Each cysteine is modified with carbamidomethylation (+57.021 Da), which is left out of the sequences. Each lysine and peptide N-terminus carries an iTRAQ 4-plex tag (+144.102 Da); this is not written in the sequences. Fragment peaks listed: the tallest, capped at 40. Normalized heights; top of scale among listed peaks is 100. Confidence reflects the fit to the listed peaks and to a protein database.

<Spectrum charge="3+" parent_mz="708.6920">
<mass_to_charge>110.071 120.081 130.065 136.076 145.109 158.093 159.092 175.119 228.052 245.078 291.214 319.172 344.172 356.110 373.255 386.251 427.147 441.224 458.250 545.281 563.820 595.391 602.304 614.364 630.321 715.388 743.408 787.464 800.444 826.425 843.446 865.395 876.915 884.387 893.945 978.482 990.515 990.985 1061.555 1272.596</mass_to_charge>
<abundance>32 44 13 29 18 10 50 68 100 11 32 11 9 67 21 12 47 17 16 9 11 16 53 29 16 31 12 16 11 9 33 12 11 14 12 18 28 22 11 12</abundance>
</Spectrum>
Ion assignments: y1 = 175.119, y3 = 319.172, y7 = 884.387, b3 = 386.251, b5 = 614.364, b6 = 800.444, y1-NH3 = 158.093, immonium Y = 136.076, immonium W = 159.092, tag ion = 145.109
Suggested sequence: GIAIDWVAGNVYWTDSGR
Probability: 90%
Modifications: only the fixed ones
Chemical formula: C94[13C]3H142N25[15N]O28
Mass error: -0.8 ppm
Matched intensity: 25%
Bond coverage: 6 of 17
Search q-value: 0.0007
Protein's organism: Mus musculus
Residues whose order the peaks leave open: G1-A3, I4-D5, V7-V11, Y12-D15, S16-G17

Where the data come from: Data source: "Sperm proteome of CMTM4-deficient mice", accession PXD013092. This one is from Mus musculus. Cmtm4 knockout mice made by CRISPR-Cas9 show male infertility. Sperm proteins from pooled knockout and wild-type mice were compared by iTRAQ-labelled quantitative proteomics. Recorded for this sample: material: sperm; itraq mix: Cmtm4 knockout and wild type. The enzyme used for digestion was trypsin. The spectra were recorded on Q Exactive.